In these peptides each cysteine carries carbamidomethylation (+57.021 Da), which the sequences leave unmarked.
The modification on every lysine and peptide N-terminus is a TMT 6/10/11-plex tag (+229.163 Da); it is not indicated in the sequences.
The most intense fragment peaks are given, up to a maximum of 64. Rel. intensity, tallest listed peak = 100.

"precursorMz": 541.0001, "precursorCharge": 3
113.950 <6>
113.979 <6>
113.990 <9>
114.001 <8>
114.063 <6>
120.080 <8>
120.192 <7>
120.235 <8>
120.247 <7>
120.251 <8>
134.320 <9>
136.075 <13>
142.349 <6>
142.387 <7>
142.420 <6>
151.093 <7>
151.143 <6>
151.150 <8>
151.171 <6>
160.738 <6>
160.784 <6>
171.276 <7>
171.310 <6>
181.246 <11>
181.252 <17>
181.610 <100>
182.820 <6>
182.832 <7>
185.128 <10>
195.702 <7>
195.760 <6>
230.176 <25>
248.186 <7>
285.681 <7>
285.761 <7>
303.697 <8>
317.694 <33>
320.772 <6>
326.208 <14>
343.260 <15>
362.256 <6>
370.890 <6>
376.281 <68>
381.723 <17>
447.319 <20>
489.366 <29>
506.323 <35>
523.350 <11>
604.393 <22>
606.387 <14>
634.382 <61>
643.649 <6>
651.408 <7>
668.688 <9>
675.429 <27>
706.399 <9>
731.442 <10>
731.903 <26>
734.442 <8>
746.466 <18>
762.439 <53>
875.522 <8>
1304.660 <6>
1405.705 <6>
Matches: {"LYQQLAADLK": 0.99}
Modified residues: only the fixed ones; Calculated monoisotopic mass: 1619.9652 Da; Explained intensity: 40%; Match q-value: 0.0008; Protein match: Exu regulon transcriptional regulator (exuR, P0ACL3)
Peak identities:
136.075	Y immonium
343.260	b1
376.281	y1
489.366	y2
506.323	b2
604.393	y3
606.387	a3
634.382	b3
675.429	y4
734.442	a4
746.466	y5
762.439	b4
875.522	b5

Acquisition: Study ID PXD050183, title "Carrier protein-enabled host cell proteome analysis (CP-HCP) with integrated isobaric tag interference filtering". Sample species: Escherichia coli. Conditions of this sample: strain: DH5-alpha; material: cell lysate digest; medium: LB broth. The proteins had been digested by trypsin. MS2 spectra: HCD, acquired on Orbitrap Fusion.